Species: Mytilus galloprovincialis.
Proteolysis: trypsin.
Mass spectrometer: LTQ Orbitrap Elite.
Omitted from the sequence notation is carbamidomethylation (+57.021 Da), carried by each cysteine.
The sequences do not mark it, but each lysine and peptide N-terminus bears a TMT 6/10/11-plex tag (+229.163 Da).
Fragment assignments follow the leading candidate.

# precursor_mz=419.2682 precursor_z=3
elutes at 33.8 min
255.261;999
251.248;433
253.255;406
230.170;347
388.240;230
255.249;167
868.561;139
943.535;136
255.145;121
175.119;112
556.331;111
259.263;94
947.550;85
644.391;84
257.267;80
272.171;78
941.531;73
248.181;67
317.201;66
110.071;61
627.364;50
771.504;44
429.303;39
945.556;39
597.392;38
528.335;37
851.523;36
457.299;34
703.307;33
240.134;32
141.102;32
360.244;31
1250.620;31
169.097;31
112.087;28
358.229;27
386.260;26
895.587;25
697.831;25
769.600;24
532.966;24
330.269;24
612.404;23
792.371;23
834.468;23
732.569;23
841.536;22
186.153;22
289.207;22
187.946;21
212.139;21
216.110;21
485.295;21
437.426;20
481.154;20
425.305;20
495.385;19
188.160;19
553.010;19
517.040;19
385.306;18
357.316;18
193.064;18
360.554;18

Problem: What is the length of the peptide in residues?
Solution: It contains 8 residues.

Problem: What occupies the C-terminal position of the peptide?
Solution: Arginine (R)

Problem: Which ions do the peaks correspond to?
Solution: 175.119 is y1; 272.171 is y2; 771.504 is y5; 386.260 is y5^2; 868.561 is y6; 317.201 is b1; 388.240 is b2; 485.295 is b3; 556.331 is b4; 627.364 is b5; 255.145 is y2-NH3; 612.404 is y3-NH3; 851.523 is y6-NH3; 289.207 is a1; 360.244 is a2; 457.299 is a3; 528.335 is a4; 240.134 is internal APA; 597.392 is internal PAAK; 112.087 is imm. R-NH3; 230.170 is tag ion

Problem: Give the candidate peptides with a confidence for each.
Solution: SAPAAKPR, probability 0.99

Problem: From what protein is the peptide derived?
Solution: Large ribosomal subunit protein eL24 (MGAL_10B009541, A0A8B6C757), residues 142 to 149.

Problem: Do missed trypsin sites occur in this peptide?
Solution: No.

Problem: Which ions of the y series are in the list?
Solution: y1, y2, y5 and y6.